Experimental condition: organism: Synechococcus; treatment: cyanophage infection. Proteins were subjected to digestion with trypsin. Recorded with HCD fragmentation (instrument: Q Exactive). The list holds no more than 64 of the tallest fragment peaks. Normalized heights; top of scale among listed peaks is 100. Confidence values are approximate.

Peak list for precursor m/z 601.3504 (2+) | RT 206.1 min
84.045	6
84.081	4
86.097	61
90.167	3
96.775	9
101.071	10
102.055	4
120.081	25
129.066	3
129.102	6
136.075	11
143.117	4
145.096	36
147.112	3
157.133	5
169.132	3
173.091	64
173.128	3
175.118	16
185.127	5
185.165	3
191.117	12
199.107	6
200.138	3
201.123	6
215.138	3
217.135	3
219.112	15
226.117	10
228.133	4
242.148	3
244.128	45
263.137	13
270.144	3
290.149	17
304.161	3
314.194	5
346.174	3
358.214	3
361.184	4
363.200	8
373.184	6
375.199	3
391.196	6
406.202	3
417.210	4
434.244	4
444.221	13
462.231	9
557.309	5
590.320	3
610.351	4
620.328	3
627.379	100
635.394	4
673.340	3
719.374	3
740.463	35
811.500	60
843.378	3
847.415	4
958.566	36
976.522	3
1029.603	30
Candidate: TAAFALPLIER, weak, 50%; else TAAFALPLLER, weak, 50%
Observed mass: 1200.686 Da
Marked peaks for the first candidate: 175.118 y1, 304.161 y2, 627.379 y5, 314.194 y5^2, 740.463 y6, 811.500 y7, 958.566 y8, 1029.603 y9, 173.091 b2, 244.128 b3, 391.196 b4, 462.231 b5, 610.351 y5-17, 226.117 b3-18, 373.184 b4-18, 444.221 b5-18, 557.309 b6-18, 145.096 a2, 363.200 a4, 157.133 internal-AL-28, 185.127 internal-AL, 191.117 internal-AF-28, 219.112 internal-AF, 290.149 internal-AAF, 361.184 internal-AAFA, 84.045 E-18 immonium, 86.097 L/I immonium, 102.055 E immonium, 120.081 F immonium